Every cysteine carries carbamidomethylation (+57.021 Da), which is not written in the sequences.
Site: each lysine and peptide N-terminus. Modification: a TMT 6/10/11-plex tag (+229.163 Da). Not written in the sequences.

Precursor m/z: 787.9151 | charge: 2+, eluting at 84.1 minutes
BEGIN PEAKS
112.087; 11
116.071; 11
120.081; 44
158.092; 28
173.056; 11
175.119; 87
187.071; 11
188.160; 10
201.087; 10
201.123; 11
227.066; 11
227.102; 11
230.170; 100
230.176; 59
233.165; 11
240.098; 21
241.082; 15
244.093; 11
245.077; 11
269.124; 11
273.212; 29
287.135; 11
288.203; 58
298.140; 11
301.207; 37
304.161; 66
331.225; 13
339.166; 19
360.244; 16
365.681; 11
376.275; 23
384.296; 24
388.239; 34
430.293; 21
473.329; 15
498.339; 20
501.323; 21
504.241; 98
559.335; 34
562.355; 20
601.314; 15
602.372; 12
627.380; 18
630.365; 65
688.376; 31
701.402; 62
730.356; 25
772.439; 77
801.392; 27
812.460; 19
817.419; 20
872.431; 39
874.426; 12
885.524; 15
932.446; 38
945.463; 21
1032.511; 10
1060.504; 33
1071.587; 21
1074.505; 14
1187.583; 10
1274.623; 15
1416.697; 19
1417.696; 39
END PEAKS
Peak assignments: 175.119 y1 +R | 304.161 y2 +Q[+0.9840] | 504.241 y4 +AE | 874.426 y8 | 945.463 y9 +A | 1074.505 y10 +E | 1187.583 y11 +L | 1274.623 y12 +S | 301.207 b1 +A | 388.239 b2 +S | 501.323 b3 +L | 630.365 b4 +E | 701.402 b5 +A | 772.439 b6 +A | 885.524 b7 +I | 1071.587 b9 +AD | 158.092 y1-NH3 | 287.135 y2-NH3 | 273.212 a1 | 360.244 a2 | 473.329 a3 | 602.372 a4 | 187.071 int(AD) | 201.087 int(EA) | 201.123 int(SL) | 112.087 R-NH3 immonium | 230.170 tag ion
Proposed sequence: ASLEAAIADAEQ[+0.9840]R
Est. probability: 0.99
Formula: C63[13C]4H112N17[15N]O25; Matched intensity: 52%; From protein: Keratin, type II cytoskeletal 8 (KRT8, P05787); Location: 329-341

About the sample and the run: Source organism: Homo sapiens. Sample details: run type: fraction series; material: cells; fraction: 1. Digestion enzyme: trypsin. Instrument = Q Exactive HF; fragmentation = HCD.